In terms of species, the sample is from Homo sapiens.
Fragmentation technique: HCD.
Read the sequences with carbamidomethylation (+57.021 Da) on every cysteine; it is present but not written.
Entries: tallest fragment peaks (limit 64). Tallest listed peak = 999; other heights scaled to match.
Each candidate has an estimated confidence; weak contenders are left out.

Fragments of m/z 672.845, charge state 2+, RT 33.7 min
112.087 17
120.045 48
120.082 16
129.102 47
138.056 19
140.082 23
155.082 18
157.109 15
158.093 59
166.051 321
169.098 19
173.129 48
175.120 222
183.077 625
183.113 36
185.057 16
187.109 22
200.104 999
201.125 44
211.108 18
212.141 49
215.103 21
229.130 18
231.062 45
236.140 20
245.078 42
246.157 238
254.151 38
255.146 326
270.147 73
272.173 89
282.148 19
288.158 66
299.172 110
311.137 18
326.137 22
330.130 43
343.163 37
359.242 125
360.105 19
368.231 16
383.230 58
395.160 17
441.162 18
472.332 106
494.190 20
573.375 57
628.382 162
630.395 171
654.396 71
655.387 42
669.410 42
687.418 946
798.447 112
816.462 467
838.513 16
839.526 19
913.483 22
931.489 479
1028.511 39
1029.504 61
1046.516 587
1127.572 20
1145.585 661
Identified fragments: 175.120: y1, 246.157: y2, 359.242: y3, 573.375: y5, 630.395: y6, 687.418: y7, 816.462: y8, 931.489: y9, 1046.516: y10, 1145.585: y11, 200.104: b2, 299.172: b3, 157.109: y1-H2O, 158.093: y1-NH3, 229.130: y2-NH3, 669.410: y7-H2O, 798.447: y8-H2O, 913.483: y9-H2O, 1028.511: y10-H2O, 1127.572: y11-H2O, 183.077: b2-NH3, 282.148: b3-NH3, 187.109: internal VD-CO, 215.103: internal VD, 231.062: internal DD, 245.078: internal DE, 330.130: internal VDD, 343.163: internal QVD, 360.105: internal DDE, 112.087: Imm-R-NH3
Best candidate: AQVDDEGGTLIAR (firm, 99%)
Chemical formula: C55H93N17O22
Intensity explained: 76%
From protein: Zinc finger FYVE domain-containing protein 1 (ZFYVE1, Q9HBF4)
Species: Homo sapiens